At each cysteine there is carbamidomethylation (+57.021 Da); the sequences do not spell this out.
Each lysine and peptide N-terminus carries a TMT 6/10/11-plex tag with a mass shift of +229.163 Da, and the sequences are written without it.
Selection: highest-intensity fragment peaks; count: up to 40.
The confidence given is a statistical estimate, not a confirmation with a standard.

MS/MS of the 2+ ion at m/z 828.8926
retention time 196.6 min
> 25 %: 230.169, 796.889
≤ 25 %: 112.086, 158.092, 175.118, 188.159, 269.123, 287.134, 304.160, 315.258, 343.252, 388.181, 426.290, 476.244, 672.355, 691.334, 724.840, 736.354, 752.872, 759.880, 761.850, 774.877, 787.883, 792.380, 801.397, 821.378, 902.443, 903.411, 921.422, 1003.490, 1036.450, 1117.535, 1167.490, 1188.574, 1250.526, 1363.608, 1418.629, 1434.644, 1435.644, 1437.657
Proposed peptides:
* LM(ox)MDETTNATER, probability 0.95
Modifications: oxidation on M2
Formula: C63[13C]4H114N17[15N]O26S2
Order not fixed by the main ion series: T7-N8, A9-T10
Ion assignments: 796.889 [precursor-64^2]; 230.169 [cleaved tag]; 175.118 [y1]; 1250.526 [y11-64]; 921.422 [y8]; 315.258 [a1]; 343.252 [b1]; 672.355 [b4-64]; 792.380 [y7]; 1167.490 [y10]; 801.397 [b5-64]; 426.290 [b2-64]; 1117.535 [b8-64]; 902.443 [b6-64]; 1036.450 [y9]; 158.092 [y1-17]; 691.334 [y6]; 1188.574 [b9-64]; 388.181 [y3-17]; 476.244 [y4]; 1003.490 [b7-64]; 903.411 [y8-18]; 736.354 [b4]; 304.160 [y2]; 287.134 [y2-17]; 112.086 [imm. R-17]

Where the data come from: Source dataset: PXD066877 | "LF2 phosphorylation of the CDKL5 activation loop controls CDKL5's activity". The sample was obtained from Chlamydomonas reinhardtii. Conditions of this sample: method: TMT 6-plex, Q Exactive Plus. The proteins were cleaved with trypsin. Fragmented by HCD.